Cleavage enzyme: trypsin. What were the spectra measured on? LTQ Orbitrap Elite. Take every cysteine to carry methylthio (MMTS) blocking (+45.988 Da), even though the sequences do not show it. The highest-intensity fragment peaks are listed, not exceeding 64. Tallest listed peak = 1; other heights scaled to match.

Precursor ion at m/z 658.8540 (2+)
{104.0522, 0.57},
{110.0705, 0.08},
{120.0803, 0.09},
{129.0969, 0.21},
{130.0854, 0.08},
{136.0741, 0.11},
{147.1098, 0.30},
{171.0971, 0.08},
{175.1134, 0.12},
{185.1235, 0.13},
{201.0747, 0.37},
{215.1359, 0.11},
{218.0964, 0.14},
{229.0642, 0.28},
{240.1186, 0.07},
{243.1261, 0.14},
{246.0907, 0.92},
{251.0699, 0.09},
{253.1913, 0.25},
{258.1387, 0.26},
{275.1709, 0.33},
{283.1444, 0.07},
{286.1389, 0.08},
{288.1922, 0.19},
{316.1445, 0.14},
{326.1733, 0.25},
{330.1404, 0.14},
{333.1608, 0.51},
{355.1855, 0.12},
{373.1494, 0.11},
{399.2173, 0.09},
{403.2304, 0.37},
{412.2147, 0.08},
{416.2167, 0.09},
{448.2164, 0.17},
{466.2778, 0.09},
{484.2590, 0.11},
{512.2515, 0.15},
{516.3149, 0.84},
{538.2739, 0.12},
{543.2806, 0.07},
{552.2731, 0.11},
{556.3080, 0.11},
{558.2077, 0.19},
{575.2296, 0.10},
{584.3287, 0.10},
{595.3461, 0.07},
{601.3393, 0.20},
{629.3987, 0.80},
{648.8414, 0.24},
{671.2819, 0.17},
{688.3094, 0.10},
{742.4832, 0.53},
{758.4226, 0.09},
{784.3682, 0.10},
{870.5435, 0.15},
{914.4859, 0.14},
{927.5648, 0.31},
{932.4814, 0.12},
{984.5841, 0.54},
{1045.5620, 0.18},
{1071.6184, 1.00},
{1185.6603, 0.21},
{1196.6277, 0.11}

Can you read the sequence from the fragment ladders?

Precursor (2+) at m/z 658.8540: neutral mass 1315.693 Da.

y ions, from the C-terminus, starting at water plus a proton (19.018):
y2 275.1709: +256.1531 = a gap consistent with K + Q
y3 403.2304: +128.0595 = Q
y4 516.3149: +113.0845 = L/I
y5 629.3987: +113.0838 = L/I
y6 742.4832: +113.0845 = L/I
y7 870.5435: +128.0603 = Q
y8 927.5648: +57.0213 = G
y9 984.5841: +57.0193 = G
y10 1071.6184: +87.0343 = S
y11 1185.6603: +114.0419 = N
From the last y ion up to MH+: 131.04 = M

The b series goes from the N-terminus, and its starting value is a proton (1.007):
b2 246.0907: +245.0834 = a gap consistent with M + N
b? 575.2296: +329.1389 = residues left unassigned
b? 688.3094: +113.0798 = L/I
b? 914.4859: +226.1765 = a mass that would fit L/I + L/I
Delta mass, final b ion to full peptide (MH+ minus water): 384.20 = residues left unassigned

Reading, N- to C-terminus: MNSGGQLLLQ[gap 256.1531] (unresolved stretches are given as masses). Each L may be isoleucine.

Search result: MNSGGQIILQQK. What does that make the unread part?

256.1531 = QK (calculated 256.154)
The whole peptide comes to 1315.692 Da, against 1315.693 measured.

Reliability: confident, 99%
Annotated peaks:
275.1709: y2
403.2304: y3
516.3149: y4
629.3987: y5
742.4832: y6
870.5435: y7
927.5648: y8
984.5841: y9
1071.6184: y10
1185.6603: y11
246.0907: b2
575.2296: b6
688.3094: b7
914.4859: b9
130.0854: y1-NH3
584.3287: y11-H2O 2+
229.0642: b2-NH3
671.2819: b7-NH3
784.3682: b8-NH3
218.0964: a2
330.1404: int. SGGQ
104.0522: M immonium